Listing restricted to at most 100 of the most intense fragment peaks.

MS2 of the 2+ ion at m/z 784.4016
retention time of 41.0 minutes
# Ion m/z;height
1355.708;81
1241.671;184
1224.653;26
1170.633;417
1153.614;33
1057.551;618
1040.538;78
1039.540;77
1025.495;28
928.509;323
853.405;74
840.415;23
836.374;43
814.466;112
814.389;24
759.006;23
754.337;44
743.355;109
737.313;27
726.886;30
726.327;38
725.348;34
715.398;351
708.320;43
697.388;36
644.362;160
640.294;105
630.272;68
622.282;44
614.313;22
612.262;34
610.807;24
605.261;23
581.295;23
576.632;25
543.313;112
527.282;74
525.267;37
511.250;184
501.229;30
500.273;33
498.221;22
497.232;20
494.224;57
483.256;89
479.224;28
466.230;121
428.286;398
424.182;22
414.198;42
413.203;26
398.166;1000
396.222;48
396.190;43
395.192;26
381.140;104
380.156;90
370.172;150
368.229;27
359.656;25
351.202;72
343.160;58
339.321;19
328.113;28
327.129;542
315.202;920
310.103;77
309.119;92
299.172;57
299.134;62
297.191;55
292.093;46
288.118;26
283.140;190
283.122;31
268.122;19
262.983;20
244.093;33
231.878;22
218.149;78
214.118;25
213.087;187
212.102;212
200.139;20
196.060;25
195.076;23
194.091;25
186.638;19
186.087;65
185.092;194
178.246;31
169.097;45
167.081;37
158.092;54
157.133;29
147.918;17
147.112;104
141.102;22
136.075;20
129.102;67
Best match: DPNAIENVATDLPAK
Confidence in the match: 99%
Mods: none; Elemental formula: C67H110N18O25; Calculated mass: 1566.7890 Da; Intensity explained: 85%; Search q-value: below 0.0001; Observed mass: 1566.789 Da; Stretches of unproven order: none
Fragment assignments: 398.166 -> b4+; 315.202 -> y3+; 1057.551 -> y10+; 327.129 -> b3+; 1170.633 -> y11+; 428.286 -> y4+; 715.398 -> y7+; 928.509 -> y9+; 212.102 -> int(PN); 185.092 -> a2+; 283.140 -> int(PNA); 213.087 -> b2+; 511.250 -> b5+; 1241.671 -> y12+; 644.362 -> y6+; 370.172 -> a4+; 814.466 -> y8+; 543.313 -> y5+; 640.294 -> b6+; 381.140 -> b4-NH3+; 147.112 -> y1+; 309.119 -> b3-H2O+; 380.156 -> b4-H2O+; 483.256 -> a5+; 1355.708 -> y13+; 218.149 -> y2+; 1040.538 -> y10-H2O+ 13C; 1039.540 -> y10-H2O+; 310.103 -> b3-NH3+; 853.405 -> b8+; 129.102 -> y1-H2O+; 186.087 -> int(NA); 299.134 -> a3+; 343.160 -> int(ENV); 299.172 -> int(NAI); 494.224 -> b5-NH3+; 297.191 -> y3-H2O+; 158.092 -> int(NA-CO); 396.222 -> int(PNAI); 169.097 -> int(PA); 622.282 -> b6-H2O+; 754.337 -> b7+; 836.374 -> b8-NH3+; 414.198 -> int(ENVA); 525.267 -> int(PNAIE); 697.388 -> y7-H2O+; 244.093 -> int(EN); 1153.614 -> y11-NH3+; 726.886 -> y14++; 1025.495 -> b10+; 737.313 -> b7-NH3+; 288.118 -> int(ATD); 1224.653 -> y12-NH3+; 214.118 -> int(NV); 195.076 -> b2-H2O+; 141.102 -> int(PA-CO); 200.139 -> y2-H2O+

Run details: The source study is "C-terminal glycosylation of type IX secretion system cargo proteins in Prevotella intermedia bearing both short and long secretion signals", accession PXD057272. The origin of the sample is Prevotella intermedia ATCC 25611 = DSM 20706. The study characterises C-terminal glycosylation and signal cleavage of type IX secretion system cargo proteins in Prevotella intermedia, which carry short or long C-terminal signal domains. Membrane and outer membrane vesicle fractions were partially deglycosylated, separated by SDS-PAGE into gel segments and analysed by LC-MS/MS; culture fluid proteins below 10 kDa were analysed to locate cleavage sites. The digestion used trypsin. Instrument: Orbitrap Fusion Lumos.